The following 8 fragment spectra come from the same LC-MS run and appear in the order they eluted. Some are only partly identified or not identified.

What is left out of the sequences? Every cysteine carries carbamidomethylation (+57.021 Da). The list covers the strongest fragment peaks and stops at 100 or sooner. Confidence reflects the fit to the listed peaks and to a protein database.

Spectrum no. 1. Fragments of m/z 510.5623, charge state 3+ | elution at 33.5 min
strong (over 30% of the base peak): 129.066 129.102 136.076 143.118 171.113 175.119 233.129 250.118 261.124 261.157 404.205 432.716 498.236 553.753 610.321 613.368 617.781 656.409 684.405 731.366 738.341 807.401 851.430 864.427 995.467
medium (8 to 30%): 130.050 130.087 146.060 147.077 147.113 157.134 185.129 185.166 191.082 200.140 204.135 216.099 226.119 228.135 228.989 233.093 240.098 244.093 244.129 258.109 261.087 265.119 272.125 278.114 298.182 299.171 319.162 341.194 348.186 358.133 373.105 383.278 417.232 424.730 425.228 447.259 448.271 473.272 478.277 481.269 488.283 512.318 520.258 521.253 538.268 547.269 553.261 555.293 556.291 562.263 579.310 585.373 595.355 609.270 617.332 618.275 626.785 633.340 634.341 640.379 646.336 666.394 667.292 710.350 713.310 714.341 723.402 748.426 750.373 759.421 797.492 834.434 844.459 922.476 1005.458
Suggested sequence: NYEQMGPMMMK[Methyl]R (confidence 85%) or none of these (confidence 15%)
Mods: methylation on K11 | Chemical formula: C63H104N18O18S4 | Calculated monoisotopic mass: 1528.6659 Da | Share of listed intensity explained: 31% | Measured neutral mass: 1528.665 Da
Peak identities:
136.076,immonium Y
175.119,y1
250.118,a2
261.087,b2-NH3
278.114,b2
404.205,y6^2
432.716,y7^2
448.271,y3
498.236,y8^2
553.753,y9-NH3^2
562.263,y9^2
579.310,y4
617.781,y10-H2O^2
618.275,y10-NH3^2
626.785,y10^2
710.350,y5
807.401,y6
864.427,y7
995.467,y8

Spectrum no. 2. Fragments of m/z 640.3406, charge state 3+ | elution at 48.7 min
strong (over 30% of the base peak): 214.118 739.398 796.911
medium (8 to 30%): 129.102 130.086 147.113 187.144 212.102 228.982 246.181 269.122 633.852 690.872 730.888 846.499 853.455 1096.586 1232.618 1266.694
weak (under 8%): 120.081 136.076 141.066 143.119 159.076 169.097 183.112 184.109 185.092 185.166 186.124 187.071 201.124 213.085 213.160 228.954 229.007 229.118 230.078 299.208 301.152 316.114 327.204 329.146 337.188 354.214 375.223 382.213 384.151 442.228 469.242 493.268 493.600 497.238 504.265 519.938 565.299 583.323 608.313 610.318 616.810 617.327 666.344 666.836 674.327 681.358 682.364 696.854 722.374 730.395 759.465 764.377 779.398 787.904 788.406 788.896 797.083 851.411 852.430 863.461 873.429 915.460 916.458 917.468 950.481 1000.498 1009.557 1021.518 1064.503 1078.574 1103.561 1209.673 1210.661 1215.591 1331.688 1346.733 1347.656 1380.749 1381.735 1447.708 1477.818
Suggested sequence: GGVIDPNGLSYSK[Methyl]LEEVK (confidence 85%) or none of these (confidence 15%)
Mods: methylation on K13 | Chemical formula: C85H139N21O29 | Calculated monoisotopic mass: 1918.0048 Da | Share of listed intensity explained: 66% | Measured neutral mass: 1918.000 Da
Peak identities:
129.102,y1-H2O
130.086,y1-NH3
136.076,immonium Y
147.113,y1
183.112,LS-H2O internal
184.109,PN-CO internal
185.092,DP-CO internal
185.166,VI-CO internal
186.124,a3
201.124,LS internal
212.102,PN internal
213.085,DP internal
213.160,VI internal
214.118,b3
229.118,ID internal
246.181,y2
269.122,PNG internal
299.208,a4
327.204,b4
375.223,y3
384.151,DPNG internal
442.228,b5
469.242,PNGLS internal
504.265,y4
633.852,y11^2
682.364,y12-NH3^2
690.872,y12^2
730.395,y13-H2O^2
730.888,y13-NH3^2
739.398,y13^2
759.465,y6
787.904,y14-H2O^2
788.406,y14-NH3^2
796.911,y14^2
846.499,y7
853.455,y15^2
1009.557,y8
1078.574,y9-H2O
1096.586,y9
1209.673,y10
1266.694,y11
1380.749,y12

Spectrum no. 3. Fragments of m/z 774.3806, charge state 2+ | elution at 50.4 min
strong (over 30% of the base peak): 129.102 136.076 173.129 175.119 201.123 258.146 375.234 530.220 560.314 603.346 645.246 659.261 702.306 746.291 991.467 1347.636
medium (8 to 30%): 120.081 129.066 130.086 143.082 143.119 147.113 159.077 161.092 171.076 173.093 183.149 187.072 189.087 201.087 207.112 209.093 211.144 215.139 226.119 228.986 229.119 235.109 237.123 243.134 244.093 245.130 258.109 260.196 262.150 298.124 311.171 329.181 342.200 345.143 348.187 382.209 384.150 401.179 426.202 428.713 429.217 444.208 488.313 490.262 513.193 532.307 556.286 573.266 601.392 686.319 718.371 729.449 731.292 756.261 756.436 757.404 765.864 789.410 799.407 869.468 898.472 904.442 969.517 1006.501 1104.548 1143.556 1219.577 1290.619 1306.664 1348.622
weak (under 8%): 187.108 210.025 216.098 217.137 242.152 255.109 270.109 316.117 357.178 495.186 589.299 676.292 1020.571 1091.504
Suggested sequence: SIGADISDADIN[Deamidated]SIR (confidence 99%)
Mods: deamidation on N12 | Chemical formula: C63H106N18O27 | Calculated monoisotopic mass: 1546.7475 Da | Share of listed intensity explained: 36% | Measured neutral mass: 1546.747 Da
Peak identities:
173.129,a2
175.119,y1
201.123,b2
242.152,IGA internal
244.093,GAD internal
258.146,b3
311.171,b4-H2O
329.181,b4
357.178,IGAD internal
375.234,y3
426.202,b5-H2O
444.208,b5
490.262,y4
603.346,y5
718.371,y6
765.864,precursor-NH3^2
789.410,y7
904.442,y8
991.467,y9
1104.548,y10
1219.577,y11
1290.619,y12
1347.636,y13

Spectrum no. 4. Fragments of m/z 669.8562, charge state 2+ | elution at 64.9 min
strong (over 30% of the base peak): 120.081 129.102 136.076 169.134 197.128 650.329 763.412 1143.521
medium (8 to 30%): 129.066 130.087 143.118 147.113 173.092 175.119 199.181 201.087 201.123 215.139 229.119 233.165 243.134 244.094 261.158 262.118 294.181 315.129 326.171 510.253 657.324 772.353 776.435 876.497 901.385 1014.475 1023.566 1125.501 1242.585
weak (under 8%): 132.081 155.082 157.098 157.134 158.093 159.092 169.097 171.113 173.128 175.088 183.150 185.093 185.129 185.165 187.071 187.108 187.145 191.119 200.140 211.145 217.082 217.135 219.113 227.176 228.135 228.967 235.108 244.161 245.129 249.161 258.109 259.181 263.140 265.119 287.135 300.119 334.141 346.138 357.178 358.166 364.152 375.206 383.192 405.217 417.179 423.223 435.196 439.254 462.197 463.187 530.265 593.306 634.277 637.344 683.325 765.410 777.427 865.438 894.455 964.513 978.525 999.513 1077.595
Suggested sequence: GADAFLIGSSLMR isolated at M+1 (confidence 90%)
Mods: none | Chemical formula: C58H96N16O18S | Calculated monoisotopic mass: 1336.6809 Da | Share of listed intensity explained: 24% | Measured neutral mass: 1337.698 Da (M+1 peak)
Peak identities:
120.081,immonium F
129.066,b2
158.093,y1-NH3
175.119,y1
244.094,b3
258.109,ADA internal
287.135,a4
315.129,b4
334.141,DAF internal
462.197,b5
593.306,y5
650.329,y6
763.412,y7
876.497,y8
1023.566,y9

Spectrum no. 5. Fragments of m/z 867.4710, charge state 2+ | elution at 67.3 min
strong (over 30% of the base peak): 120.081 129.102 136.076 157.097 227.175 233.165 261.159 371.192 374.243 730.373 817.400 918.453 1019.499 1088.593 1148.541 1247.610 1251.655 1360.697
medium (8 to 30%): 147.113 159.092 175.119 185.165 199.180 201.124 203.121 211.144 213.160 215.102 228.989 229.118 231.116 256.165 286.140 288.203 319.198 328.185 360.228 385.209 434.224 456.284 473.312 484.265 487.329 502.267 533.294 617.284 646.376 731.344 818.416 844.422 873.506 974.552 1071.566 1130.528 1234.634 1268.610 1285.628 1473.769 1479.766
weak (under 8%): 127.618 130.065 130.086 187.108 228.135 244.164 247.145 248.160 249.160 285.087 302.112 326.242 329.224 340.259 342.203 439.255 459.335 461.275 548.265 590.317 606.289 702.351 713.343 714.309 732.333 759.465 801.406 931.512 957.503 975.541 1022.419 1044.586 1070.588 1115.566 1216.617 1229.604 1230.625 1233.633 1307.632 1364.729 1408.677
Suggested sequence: no reliable match
Measured neutral mass: 1732.927 Da

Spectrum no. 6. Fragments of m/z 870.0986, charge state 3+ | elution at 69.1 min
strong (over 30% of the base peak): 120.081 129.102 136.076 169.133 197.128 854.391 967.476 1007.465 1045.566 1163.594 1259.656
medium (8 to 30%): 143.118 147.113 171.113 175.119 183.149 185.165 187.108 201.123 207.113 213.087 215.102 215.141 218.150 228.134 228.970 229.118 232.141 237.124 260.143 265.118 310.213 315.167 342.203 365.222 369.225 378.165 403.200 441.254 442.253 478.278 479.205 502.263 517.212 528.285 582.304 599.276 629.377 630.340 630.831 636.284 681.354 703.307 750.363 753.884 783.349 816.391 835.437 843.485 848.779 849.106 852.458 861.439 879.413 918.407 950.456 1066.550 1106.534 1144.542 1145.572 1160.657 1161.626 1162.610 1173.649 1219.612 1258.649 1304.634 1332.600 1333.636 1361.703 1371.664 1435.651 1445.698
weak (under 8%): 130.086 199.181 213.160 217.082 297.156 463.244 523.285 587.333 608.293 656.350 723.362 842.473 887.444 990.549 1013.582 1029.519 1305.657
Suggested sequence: none found
Measured neutral mass: 2607.274 Da

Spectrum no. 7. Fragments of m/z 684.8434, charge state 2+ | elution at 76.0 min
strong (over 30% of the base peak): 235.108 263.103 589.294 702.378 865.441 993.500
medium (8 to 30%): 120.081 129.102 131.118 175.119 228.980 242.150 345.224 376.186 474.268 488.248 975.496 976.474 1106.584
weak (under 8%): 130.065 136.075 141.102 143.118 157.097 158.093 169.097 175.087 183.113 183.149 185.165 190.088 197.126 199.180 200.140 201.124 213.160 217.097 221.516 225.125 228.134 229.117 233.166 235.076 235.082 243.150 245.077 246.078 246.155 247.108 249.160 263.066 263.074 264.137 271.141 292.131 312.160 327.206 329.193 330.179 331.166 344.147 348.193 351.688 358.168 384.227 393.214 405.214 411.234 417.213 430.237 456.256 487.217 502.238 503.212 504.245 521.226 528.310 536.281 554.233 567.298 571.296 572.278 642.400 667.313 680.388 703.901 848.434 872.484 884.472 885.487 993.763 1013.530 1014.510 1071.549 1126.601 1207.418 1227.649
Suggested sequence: DFLQYLDEVAR (confidence 99%)
Mods: none | Chemical formula: C62H93N15O20 | Calculated monoisotopic mass: 1367.6721 Da | Share of listed intensity explained: 79% | Measured neutral mass: 1367.672 Da
Peak identities:
120.081,immonium F
136.075,immonium Y
158.093,y1-NH3
175.119,y1
201.124,LD-CO internal
229.117,LD internal
235.108,a2
242.150,LQ internal
245.077,DE internal
246.155,y2
263.103,b2
292.131,QY internal
344.147,DEV internal
345.224,y3
348.193,a3
376.186,b3
405.214,LQY internal
456.256,y4-H2O
474.268,y4
487.217,b4-NH3
488.248,y8-H2O^2
504.245,b4
521.226,YLDE internal
589.294,y5
667.313,b5
702.378,y6
865.441,y7
975.496,y8-H2O
976.474,y8-NH3
993.500,y8
1106.584,y9

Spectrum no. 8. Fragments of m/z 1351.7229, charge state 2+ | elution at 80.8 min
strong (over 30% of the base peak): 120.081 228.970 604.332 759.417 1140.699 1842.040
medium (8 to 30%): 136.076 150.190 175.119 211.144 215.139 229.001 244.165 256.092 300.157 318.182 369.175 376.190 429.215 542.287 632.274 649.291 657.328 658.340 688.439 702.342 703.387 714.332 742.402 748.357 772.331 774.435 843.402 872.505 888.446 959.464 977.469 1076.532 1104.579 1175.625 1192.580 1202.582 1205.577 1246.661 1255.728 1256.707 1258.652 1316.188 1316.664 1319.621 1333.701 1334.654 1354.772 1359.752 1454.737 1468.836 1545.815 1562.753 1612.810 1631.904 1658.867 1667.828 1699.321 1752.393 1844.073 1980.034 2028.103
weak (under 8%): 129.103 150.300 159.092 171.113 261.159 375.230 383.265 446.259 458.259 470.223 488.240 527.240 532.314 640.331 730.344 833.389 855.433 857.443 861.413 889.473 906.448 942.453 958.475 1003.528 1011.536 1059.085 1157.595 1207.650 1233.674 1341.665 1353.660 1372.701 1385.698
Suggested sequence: EGLFLDGEPLYNVDPELLSLLSLR (confidence 90%)
Mods: none | Chemical formula: C124H196N28O39 | Calculated monoisotopic mass: 2701.4214 Da | Share of listed intensity explained: 32% | Measured neutral mass: 2701.431 Da
Peak identities:
120.081,immonium F
136.076,immonium Y
175.119,y1
300.157,b3
318.182,GLF internal
375.230,y3
376.190,FLD internal
429.215,b4-H2O
657.328,b6-H2O
688.439,y6
702.342,PLYNVD internal
1140.699,y10
1255.728,y11
1468.836,y13
1562.753,b14
1631.904,y14
1842.040,y16
2028.103,y18

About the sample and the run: Sample details: organism: Metallosphaera javensis and Candidatus Micrarchaeota ARM-1; material: whole cells; treatment: co-culture with symbiont ARM-1. The peptides come from proteins digested with trypsin. MS/MS on Orbitrap Exploris 480, fragmentation by HCD.